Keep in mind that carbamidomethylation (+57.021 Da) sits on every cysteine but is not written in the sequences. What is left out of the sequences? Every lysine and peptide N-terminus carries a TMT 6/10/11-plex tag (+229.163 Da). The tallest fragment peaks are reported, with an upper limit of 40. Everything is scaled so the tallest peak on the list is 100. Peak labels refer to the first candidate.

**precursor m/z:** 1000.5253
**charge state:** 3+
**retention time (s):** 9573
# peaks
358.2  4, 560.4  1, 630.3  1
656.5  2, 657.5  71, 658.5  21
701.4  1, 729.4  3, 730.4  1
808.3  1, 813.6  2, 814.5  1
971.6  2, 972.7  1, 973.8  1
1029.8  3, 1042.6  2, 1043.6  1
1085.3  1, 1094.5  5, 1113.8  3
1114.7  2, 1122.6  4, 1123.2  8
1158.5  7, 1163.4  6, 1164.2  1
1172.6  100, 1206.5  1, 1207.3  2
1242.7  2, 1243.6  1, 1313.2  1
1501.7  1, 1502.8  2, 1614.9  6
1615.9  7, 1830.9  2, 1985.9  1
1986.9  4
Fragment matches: y3+ at 560.4, y4+ at 657.5, y6+ at 813.6, b8+ at 971.6, b9+ at 1042.6, b11+ at 1242.7, b14+ at 1501.7, b15+ at 1614.9, b19++ at 1029.8, b20++ at 1094.5, b21++ at 1122.6, y4+ isotope at 658.5, y6+ isotope at 814.5, b8+ isotope at 972.7, b9+ isotope at 1043.6, b11+ isotope at 1243.6, b14+ isotope at 1502.8, b15+ isotope at 1615.9
Candidate: QPSGDSGLAAETSAISQDLEGVPPSK
Chance of being right: 0.90
Chemical formula: C122[13C]8H213N31[15N]2O47 | Mass error: +1.3 ppm | Explained intensity: 47% | Backbone bonds with an ion: 10 of 25 | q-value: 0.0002 | Protein match: B-cell CLL/lymphoma 7 protein family member A (BCL7A, Q4VC05) | Protein positions: 171-196 | Precursor neutral mass: 2998.554 Da

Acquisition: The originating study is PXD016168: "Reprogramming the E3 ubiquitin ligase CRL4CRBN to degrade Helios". Sample species: Homo sapiens. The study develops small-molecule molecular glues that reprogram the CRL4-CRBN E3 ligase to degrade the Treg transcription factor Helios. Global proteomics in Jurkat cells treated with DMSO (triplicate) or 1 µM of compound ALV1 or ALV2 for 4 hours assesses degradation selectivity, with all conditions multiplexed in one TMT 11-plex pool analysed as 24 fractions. Proteins were cut into peptides with trypsin. Fragment spectra were generated by CID and measured on Orbitrap Fusion Lumos. Fragment masses are of low resolution, good to about 0.5 m/z.